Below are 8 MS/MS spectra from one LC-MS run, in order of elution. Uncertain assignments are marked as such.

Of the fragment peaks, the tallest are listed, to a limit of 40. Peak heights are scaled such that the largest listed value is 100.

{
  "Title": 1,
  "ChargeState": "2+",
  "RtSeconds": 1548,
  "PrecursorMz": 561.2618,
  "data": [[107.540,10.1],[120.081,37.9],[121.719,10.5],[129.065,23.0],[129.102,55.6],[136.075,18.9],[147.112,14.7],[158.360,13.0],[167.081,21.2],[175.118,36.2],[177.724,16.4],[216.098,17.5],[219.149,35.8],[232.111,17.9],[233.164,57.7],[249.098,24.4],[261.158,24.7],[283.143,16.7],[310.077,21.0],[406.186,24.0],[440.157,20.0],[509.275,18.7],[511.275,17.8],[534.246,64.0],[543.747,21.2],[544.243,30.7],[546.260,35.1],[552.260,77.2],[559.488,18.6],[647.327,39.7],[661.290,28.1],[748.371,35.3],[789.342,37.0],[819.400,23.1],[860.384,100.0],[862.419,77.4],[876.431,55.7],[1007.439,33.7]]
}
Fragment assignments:
y1: 175.118
y3: 406.186
y4: 534.246
y5: 647.327
y6: 748.371
y7: 862.419
a2: 232.111
precursor-18^2: 552.260
Proposed peptide: QMNTLQC[Carbamidomethyl]AR [99%]
Observed mass: 1120.509 Da

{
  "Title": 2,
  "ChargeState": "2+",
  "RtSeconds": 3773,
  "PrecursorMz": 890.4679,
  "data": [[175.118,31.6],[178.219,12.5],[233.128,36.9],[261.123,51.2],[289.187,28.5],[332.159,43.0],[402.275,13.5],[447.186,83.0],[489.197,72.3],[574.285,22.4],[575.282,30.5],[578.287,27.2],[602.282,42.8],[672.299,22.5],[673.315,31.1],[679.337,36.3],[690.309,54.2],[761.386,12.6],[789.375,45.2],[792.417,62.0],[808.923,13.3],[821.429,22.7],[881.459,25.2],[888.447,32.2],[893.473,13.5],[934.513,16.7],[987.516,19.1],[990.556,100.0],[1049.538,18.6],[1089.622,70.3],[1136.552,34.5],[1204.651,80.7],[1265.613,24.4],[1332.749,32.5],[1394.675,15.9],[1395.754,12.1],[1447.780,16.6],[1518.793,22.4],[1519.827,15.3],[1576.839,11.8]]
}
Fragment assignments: none made
Proposed peptide: not identified
Observed mass: 1778.921 Da

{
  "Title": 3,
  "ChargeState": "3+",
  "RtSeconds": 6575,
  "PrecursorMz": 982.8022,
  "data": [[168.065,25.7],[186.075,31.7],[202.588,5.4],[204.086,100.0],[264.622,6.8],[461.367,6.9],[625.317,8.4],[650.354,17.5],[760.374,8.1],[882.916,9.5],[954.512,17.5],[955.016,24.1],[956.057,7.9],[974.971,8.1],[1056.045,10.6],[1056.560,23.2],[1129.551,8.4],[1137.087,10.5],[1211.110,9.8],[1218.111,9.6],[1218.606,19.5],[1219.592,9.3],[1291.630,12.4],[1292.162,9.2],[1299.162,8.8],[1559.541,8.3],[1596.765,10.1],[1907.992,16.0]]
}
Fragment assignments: none made
Proposed peptide: no confident match
Observed mass: 2945.385 Da

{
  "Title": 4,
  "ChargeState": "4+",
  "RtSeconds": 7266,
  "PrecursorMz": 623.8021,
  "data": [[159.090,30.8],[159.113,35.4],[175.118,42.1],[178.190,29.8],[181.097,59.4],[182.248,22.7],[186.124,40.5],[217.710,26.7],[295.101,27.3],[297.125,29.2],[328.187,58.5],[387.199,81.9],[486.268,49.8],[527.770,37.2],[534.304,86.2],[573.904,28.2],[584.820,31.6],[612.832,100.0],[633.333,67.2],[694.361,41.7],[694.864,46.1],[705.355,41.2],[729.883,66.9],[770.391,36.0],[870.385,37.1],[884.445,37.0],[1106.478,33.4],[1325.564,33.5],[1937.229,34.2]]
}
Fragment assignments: none made
Proposed peptide: not identified
Observed mass: 2491.179 Da
Some peaks fit a peptide that may have been co-isolated: YC[Carbamidomethyl]GKPYTYAYGLGLNHFVPDR (4+, m/z 623.55): y1 175.118, y3 387.199, y4 486.268, y5 633.333, y6 770.391, b7 870.385

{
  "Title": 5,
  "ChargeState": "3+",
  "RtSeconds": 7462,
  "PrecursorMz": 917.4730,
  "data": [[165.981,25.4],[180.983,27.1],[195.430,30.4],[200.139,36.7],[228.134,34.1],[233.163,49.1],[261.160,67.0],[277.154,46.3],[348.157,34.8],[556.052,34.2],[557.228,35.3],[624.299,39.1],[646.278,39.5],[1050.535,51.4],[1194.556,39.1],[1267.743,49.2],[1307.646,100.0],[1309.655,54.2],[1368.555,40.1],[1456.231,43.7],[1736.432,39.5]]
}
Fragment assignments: none made
Proposed peptide: not identified
Observed mass: 2749.397 Da

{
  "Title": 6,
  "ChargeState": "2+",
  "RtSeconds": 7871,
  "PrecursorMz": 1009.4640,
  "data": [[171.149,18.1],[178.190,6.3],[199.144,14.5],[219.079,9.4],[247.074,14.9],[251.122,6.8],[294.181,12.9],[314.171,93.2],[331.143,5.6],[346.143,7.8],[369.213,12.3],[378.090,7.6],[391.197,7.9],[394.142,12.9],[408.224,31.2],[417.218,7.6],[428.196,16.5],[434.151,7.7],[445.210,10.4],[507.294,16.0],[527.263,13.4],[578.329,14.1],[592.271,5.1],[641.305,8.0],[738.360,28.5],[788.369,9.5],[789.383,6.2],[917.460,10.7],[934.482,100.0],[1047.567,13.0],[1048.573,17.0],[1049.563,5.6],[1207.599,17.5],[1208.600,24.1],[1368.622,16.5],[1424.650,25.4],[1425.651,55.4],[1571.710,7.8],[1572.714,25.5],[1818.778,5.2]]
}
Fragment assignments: none made
Proposed peptide: no peptide assigned
Observed mass: 2016.913 Da
Some peaks fit a peptide that may have been co-isolated: VVDMFGC[Carbamidomethyl]C[Carbamidomethyl]LPVC[Carbamidomethyl]AVNFK (2+, m/z 1008.46): b2 199.144, y2 294.181, b3 314.171, y3 408.224, b4 445.210, y4 507.294, y5 578.329, y6 738.360, y8 934.482, y9 1047.567, y10 1207.599, y12 1424.650, y13 1571.710

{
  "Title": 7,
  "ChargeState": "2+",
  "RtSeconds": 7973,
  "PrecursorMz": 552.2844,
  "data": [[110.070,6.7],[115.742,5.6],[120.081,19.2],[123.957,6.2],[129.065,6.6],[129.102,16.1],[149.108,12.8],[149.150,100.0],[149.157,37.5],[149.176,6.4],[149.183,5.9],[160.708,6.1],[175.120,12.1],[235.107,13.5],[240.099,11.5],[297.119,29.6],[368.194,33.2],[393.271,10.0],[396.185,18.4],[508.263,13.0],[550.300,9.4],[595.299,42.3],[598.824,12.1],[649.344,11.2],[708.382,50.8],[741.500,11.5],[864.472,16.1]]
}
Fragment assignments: none made
Proposed peptide: unidentified
Observed mass: 1102.554 Da

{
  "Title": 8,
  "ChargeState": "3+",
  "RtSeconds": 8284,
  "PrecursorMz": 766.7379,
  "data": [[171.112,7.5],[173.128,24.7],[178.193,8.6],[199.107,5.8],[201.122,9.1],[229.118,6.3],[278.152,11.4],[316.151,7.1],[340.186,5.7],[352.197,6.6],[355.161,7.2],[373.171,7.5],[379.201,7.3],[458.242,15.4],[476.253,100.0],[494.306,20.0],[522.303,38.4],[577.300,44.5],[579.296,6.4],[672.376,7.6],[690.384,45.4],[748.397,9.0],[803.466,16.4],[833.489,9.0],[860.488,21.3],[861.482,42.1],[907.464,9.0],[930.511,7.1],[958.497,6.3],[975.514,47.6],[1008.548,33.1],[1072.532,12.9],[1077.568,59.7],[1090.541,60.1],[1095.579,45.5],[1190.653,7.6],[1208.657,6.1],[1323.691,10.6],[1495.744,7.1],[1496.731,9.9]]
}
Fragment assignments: none made
Proposed peptide: none found
Observed mass: 2297.192 Da

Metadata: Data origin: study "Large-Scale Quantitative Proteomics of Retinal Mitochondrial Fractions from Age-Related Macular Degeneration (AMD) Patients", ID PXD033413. The sample was sourced from Homo sapiens. Experimental condition: material: retinal pigment epithelium, organelle-enriched fraction; clinical group: early AMD (Minnesota Grading System stage 2). Cleavage enzyme: trypsin. Acquisition instrument: Orbitrap Fusion Lumos.